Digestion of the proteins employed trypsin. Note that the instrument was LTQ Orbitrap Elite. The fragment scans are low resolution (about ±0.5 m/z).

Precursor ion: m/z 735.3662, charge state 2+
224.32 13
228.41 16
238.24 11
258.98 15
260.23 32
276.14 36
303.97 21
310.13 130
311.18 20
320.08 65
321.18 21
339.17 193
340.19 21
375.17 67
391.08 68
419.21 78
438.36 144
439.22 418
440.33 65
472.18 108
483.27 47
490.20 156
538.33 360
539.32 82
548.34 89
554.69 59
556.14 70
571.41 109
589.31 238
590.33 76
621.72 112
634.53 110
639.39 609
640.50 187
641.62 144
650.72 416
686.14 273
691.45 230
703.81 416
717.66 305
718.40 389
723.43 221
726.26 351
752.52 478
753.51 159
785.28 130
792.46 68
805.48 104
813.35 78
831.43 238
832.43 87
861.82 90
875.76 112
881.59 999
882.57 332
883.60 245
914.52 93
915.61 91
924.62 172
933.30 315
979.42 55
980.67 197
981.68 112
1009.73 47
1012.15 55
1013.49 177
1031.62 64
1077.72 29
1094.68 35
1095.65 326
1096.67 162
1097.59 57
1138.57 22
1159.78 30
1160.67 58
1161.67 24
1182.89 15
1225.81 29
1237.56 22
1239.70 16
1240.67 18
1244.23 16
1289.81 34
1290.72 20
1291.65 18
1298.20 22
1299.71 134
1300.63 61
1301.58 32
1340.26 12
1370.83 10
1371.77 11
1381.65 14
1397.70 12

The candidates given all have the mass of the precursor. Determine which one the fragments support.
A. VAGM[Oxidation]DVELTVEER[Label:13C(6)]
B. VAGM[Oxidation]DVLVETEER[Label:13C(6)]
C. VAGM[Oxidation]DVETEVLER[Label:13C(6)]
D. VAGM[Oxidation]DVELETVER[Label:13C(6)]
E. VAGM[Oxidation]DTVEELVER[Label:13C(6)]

Candidate A: VAGM[Oxidation]DVELTVEER[Label:13C(6)]. Matches (b and y ions) = 23 for A, 18 for B, 18 for C, 20 for D and 16 for E.

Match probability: 99%
Marked peaks:
y2 310.13
y3 439.22
y4 538.33
y5 639.39
y6 752.52
y7 881.59
y8 980.67
y9 1095.65
y9++ 548.34
y11 1299.71
y11++ 650.72
y12++ 686.14
b4 375.17
b5 490.20
b6 589.31
b7 718.40
b8 831.43
b10 1031.62
b11 1160.67
y9-H2O 1077.72
b5-H2O 472.18
b6-H2O 571.41
b8-H2O 813.35
b9-H2O 914.52
b10-H2O 1013.49
p-H2O++ 726.26
y3 13C 440.33
y4 13C 539.32
b6 13C 590.33
y5 13C 640.50
y6 13C 753.51
b8 13C 832.43
y7 13C 882.57
y8 13C 981.68
y9 13C 1096.67
b11 13C 1161.67
y11 13C 1300.63